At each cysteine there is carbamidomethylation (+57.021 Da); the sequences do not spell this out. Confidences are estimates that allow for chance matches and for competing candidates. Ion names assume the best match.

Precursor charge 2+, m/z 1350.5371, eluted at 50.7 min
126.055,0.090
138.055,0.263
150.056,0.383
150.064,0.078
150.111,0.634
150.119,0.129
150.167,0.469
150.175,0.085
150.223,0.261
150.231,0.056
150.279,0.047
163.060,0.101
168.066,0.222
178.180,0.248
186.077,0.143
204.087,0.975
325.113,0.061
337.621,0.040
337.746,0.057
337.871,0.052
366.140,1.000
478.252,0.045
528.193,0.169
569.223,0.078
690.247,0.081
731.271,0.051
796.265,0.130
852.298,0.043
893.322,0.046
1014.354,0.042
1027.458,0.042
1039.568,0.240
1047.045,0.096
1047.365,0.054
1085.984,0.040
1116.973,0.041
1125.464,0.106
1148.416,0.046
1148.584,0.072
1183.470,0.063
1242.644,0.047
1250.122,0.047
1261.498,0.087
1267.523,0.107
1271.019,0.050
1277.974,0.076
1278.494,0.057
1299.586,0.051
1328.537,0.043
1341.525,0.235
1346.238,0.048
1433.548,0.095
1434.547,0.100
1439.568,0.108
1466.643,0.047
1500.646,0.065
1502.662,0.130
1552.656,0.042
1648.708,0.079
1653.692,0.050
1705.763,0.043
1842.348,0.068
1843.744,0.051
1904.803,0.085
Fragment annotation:
m/z 478.252: y4
m/z 796.265: b7
m/z 1047.365: b10
m/z 1125.464: y20²⁺
m/z 1148.416: b11
m/z 1261.498: b12
m/z 1267.523: y10
m/z 1341.525: precursor-H2O²⁺
m/z 1433.548: b14
m/z 1434.547: b14 13C
m/z 1439.568: y12
m/z 1552.656: y13
m/z 1653.692: y14
m/z 1904.803: y17
Matches:
1) GYDDTEDGGHTLGDCSYSYETTEK [highly likely]
Chemical formula: C111H158N28O49S | Monoisotopic mass: 2699.0453 Da | Error: +5.3 ppm | Explained intensity: 15% | Cleavages seen: 7 of 23 | Source protein: Microtubule-associated protein 1B (Map1b, P14873) | Observed mass: 2699.060 Da

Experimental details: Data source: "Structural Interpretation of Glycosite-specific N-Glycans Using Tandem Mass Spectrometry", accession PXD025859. Experimental condition: organism: Mus musculus; material: brain; treatment: sialidase. enzyme=trypsin. Acquired on Orbitrap Fusion Lumos with HCD.